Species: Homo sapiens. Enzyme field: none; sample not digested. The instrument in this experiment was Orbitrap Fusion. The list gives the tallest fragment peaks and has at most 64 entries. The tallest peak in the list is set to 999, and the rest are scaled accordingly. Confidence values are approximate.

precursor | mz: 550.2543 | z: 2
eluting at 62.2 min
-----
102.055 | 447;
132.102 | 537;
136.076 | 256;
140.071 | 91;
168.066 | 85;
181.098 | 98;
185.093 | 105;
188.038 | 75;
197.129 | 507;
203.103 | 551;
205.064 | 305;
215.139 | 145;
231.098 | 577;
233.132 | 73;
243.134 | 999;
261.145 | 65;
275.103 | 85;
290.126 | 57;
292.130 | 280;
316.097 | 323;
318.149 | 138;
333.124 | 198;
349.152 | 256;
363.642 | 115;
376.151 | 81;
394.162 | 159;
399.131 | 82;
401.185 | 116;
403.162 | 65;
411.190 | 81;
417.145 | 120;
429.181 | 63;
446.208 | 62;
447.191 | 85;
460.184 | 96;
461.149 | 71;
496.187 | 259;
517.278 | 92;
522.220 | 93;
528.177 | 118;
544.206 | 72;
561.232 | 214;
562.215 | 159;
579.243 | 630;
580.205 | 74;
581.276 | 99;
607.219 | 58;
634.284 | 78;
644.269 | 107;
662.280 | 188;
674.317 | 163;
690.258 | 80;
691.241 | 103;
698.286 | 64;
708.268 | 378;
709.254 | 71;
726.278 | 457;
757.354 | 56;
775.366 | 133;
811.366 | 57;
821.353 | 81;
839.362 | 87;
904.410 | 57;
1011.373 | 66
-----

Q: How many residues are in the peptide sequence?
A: It has 9 residues.

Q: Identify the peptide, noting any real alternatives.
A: TEYQGM[+15.9949]IEI
Estimated probability: 99%

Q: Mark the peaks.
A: 243.13 (y2-H2O+), 579.24 (b5+), 231.10 (b2+), 203.10 (a2+), 132.10 (y1+), 726.28 (b6+), 102.06 (imm. E), 708.27 (b6-H2O+), 205.06 (int. GM[+15.9949]), 292.13 (int. YQ), 496.19 (int. YQGM[+15.9949]), 136.08 (imm. Y), 349.15 (int. YQG), 561.23 (b5-H2O+), 333.12 (int. QGM[+15.9949]), 662.28 (b6-CH4SO+), 562.22 (b5-NH3+), 394.16 (b3+), 318.15 (int. GM[+15.9949]I), 775.37 (b7-CH4SO+), 522.22 (b4+), 839.36 (b7+), 447.19 (int. GM[+15.9949]IE), 376.15 (b3-H2O+), 821.35 (b7-H2O+), 709.25 (b6-NH3+), 261.15 (y2+), 698.29 (a6+), 446.21 (int. QGM[+15.9949]I), 811.37 (a7+), 904.41 (b8-CH4SO+)

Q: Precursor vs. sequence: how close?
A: Against the calculated m/z of 550.2524, the error is +3.4 ppm.

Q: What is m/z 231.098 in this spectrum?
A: Peak m/z 231.098 -> b2+: the first 2 residues (TE), charge 1+.

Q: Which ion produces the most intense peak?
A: Peak at m/z 243.134, assigned y2-H2O+: the last 2 residues (EI), charge 1+ after loss of water.